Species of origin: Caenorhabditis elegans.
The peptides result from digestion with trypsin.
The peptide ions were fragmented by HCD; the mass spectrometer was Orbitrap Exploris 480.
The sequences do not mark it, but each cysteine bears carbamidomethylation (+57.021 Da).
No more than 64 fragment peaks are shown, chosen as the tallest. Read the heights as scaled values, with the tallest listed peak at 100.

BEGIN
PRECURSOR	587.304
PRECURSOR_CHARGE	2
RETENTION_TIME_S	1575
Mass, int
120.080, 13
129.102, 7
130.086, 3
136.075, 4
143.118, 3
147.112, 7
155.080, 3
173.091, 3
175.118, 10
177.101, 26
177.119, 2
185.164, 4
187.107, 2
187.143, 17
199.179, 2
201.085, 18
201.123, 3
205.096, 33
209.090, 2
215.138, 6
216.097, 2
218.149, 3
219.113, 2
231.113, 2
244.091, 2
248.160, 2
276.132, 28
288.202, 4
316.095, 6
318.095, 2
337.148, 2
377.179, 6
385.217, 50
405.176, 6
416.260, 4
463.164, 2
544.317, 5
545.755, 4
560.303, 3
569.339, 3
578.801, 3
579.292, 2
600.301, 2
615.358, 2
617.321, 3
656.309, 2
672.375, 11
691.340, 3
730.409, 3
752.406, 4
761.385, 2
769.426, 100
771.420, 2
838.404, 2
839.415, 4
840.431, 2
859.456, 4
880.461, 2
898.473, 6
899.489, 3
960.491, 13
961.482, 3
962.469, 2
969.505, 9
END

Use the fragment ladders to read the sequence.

A neutral mass of 1172.593 Da follows from the precursor at m/z 587.304 with charge 2+.

y ladder (C-terminus first), start = water + proton (19.018):
y1 175.118: +156.100 = R
y2 288.202: +113.084 = L/I
y3 416.260: +128.058 = Q
y4 544.317: +128.057 = Q
y5 615.358: +71.041 = A
y6 672.375: +57.017 = G
y7 769.426: +97.051 = P
y8 898.473: +129.047 = E
y9 969.505: +71.032 = A
From the final y ion to the full peptide (MH+): 204.10 = possibly F + G

Start at 1.007 (a proton) and follow the b series from the N-terminus:
b2 205.096: +204.089 = possibly F + G
b3 276.132: +71.036 = A
b4 405.176: +129.044 = E

Result: {204.089}AEPGAQQLR, incomplete where a mass is shown. I and L are not distinguished.

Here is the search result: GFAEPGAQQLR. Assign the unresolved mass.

204.089 Da is GF, whose residues add up to 204.090.
The whole peptide comes to 1172.594 Da, against 1172.593 measured.

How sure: very strong, 99%
Peak annotations: 175.118 -> y1, 288.202 -> y2, 416.260 -> y3, 544.317 -> y4, 615.358 -> y5, 672.375 -> y6, 769.426 -> y7, 385.217 -> y7^2+, 898.473 -> y8, 969.505 -> y9, 205.096 -> b2, 276.132 -> b3, 405.176 -> b4, 752.406 -> y7-NH3, 880.461 -> y8-H2O, 177.101 -> a2, 377.179 -> a4, 155.080 -> PG internal, 173.091 -> AE-CO internal, 201.085 -> AE internal, 219.113 -> FA internal, 120.080 -> immonium F